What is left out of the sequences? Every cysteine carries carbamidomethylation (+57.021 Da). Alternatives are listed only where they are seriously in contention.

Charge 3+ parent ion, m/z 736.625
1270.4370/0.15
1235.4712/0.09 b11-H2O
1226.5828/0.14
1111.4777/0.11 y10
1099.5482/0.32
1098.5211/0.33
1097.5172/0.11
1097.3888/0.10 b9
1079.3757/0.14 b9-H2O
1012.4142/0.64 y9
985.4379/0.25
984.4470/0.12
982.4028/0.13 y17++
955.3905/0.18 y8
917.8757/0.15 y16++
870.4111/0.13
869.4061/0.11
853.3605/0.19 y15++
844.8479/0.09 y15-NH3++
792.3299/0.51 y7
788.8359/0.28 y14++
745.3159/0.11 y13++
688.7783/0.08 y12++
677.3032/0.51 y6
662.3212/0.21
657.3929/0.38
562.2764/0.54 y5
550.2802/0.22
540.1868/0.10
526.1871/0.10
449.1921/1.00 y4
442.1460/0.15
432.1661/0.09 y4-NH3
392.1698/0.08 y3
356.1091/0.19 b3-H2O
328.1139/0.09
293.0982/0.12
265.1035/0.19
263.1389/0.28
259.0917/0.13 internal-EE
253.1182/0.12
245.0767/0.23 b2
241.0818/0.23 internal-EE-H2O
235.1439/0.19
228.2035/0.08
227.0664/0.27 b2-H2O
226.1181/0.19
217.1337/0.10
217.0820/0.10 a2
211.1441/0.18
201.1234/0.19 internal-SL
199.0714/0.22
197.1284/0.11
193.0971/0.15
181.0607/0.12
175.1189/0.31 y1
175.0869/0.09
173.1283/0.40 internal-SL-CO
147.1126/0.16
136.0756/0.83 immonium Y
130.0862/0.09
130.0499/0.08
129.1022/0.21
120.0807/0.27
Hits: {"EDEEESLNEVGYDDIGGCR plus a sodium ion in place of a proton (+21.982 Da), site not determined": "fairly high, 90%"}

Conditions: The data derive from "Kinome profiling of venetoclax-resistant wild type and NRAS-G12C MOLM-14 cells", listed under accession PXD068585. The material is from Homo sapiens. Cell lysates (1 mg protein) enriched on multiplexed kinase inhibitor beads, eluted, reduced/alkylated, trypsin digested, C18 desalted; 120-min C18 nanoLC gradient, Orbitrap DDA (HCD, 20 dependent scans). Sample details: strain: MOLM-14; material: cells; genotype: NRAS G12C; extract: multiplexed kinase inhibitor bead enrichment. Digestion was done with trypsin. Spectra were recorded on Q Exactive HF using HCD fragmentation.